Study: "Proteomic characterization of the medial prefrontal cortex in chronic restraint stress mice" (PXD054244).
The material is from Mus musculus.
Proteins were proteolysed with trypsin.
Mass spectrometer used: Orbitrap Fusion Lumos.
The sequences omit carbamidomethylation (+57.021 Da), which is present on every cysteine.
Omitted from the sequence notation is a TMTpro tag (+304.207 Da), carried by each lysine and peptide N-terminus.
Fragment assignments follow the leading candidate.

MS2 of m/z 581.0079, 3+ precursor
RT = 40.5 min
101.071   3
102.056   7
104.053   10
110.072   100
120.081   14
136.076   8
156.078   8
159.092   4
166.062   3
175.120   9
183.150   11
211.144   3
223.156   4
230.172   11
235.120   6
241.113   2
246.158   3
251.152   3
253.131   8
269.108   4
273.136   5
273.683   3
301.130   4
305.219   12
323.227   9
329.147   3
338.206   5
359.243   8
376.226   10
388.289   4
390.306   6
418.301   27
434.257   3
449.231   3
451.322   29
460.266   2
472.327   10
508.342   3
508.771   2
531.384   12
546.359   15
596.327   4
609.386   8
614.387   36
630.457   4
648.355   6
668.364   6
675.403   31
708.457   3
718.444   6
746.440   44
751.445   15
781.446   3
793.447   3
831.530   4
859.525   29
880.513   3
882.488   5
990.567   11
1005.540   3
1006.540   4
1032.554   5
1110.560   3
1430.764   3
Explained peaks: 451.322 y(1) +K | 614.387 y(2) +Y | 751.445 y(3) +H | 376.226 y(3) 2+ | 882.488 y(4) +M | 418.301 b(1) +L | 546.359 b(2) +Q | 675.403 b(3) +E | 746.440 b(4) +A | 859.525 b(5) +L | 990.567 b(6) +M | 390.306 a(1) | 718.444 a(4) | 831.530 a(5) | 241.113 internal-MH-CO | 269.108 internal-MH | 273.136 internal-HY-CO | 301.130 internal-HY | 329.147 internal-QEA | 101.071 immonium Q | 102.056 immonium E | 104.053 immonium M | 110.072 immonium H | 136.076 immonium Y
Ranking: {"LQEALMHYK": "very high, 99%"}
Chemical formula: C67[13C]14H131N15[15N]4O20S | Monoisotopic mass: 1739.9890 Da | Backbone bonds with an ion: 8 of 8 | Source protein: UDP-N-acetylglucosamine--peptide N-acetylglucosaminyltransferase 110 kDa subunit (Ogt, Q8CGY8) | Residues: 377-385 | Protein's organism: Mus musculus | Residues whose order the peaks leave open: none